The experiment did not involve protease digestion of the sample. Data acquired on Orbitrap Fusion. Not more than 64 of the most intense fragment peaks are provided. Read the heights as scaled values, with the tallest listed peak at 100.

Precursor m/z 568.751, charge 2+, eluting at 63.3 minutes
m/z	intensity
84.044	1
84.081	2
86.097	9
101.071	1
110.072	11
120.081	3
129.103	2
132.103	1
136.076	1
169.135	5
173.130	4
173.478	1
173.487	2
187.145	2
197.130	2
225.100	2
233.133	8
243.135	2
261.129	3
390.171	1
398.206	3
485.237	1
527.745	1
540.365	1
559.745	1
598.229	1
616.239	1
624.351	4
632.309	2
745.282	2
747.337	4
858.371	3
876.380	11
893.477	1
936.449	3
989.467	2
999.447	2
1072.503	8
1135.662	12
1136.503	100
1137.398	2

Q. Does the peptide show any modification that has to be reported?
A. Yes. On the peptide: oxidation on M1.

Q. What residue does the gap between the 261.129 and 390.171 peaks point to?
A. Observed 129.042, residue mass 129.043, matched to glutamate (E).

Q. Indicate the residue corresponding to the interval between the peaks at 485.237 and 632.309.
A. For a gap of 147.072, the match is phenylalanine (F), with residue mass 147.068.

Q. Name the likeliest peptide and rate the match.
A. {"M[Oxidation]LEDFSHEL": "confident, 99%"}

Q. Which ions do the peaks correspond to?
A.
132.103  y1+
398.206  y3+
485.237  y4+
632.309  y5+
747.337  y6+
876.380  y7+
989.467  y8+
261.129  b2+
390.171  b3+
243.135  y2-H2O+
858.371  y7-H2O+
197.130  b2-CH4SO+
233.133  a2+
559.745  parent-H2O++
1136.503  parent+
84.044  imm(E-H2O)
86.097  imm(L/I)
110.072  imm(H)
120.081  imm(F)

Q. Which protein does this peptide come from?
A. Syntaxin-6 (STX6, O43752), residues 200 to 208.

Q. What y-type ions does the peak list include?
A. y1, y3, y4, y5, y6, y7 and y8.

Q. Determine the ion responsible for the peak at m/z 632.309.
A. m/z 632.309 is assigned as y5+, that is, the last 5 residues (FSHEL), charge 1+.

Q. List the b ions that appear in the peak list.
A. b2 and b3.